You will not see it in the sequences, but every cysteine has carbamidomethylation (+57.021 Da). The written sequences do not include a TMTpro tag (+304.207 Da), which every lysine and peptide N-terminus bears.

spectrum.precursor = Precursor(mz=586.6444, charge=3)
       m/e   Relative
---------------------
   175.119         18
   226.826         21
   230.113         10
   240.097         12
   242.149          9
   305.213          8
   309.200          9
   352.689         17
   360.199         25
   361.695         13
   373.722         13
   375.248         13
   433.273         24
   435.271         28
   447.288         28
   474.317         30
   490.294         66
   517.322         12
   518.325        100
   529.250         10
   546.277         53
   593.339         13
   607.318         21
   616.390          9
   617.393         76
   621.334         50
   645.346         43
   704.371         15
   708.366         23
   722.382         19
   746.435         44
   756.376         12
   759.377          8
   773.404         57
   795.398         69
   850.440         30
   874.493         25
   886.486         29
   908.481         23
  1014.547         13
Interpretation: QGMTQISTGDLFR
Reliability: very high, 99%
Monoisotopic mass: 1756.9103 Da; Error: +0.6 ppm; Share of listed intensity explained: 37%; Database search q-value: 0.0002; Protein's organism: Bdellovibrio bacteriovorus; Precursor neutral mass: 1756.911 Da; Order not fixed by the main ion series: G9-D10, L11-F12
Annotation: 175.119: y1; 305.213: tag ion; 433.273: b1; 435.271: y3; 490.294: b2; 593.339: a3; 607.318: y5; 621.334: b3; 704.371: b4-H2O; 708.366: y6; 722.382: b4; 795.398: y7; 850.440: b5; 908.481: y8
Likely also present: AAAVEQLQVWGQR (3+), giving 360.199: y3; 447.288: b2; 518.325: b3; 546.277: y4; 617.393: b4; 645.346: y5; 746.435: b5; 773.404: y6; 874.493: b6; 886.486: y7; 1014.547: y8

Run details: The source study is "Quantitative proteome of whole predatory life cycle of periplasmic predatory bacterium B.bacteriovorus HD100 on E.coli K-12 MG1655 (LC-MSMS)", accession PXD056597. The sample under study is from Bdellovibrio bacteriovorus HD100. Recorded for this sample: strain: HD100 and K-12 MG1655; material: cell pellet; genotype: wild type; medium: Ca/HEPES buffer. Proteins were proteolysed with trypsin. These spectra were measured on Orbitrap Fusion Lumos.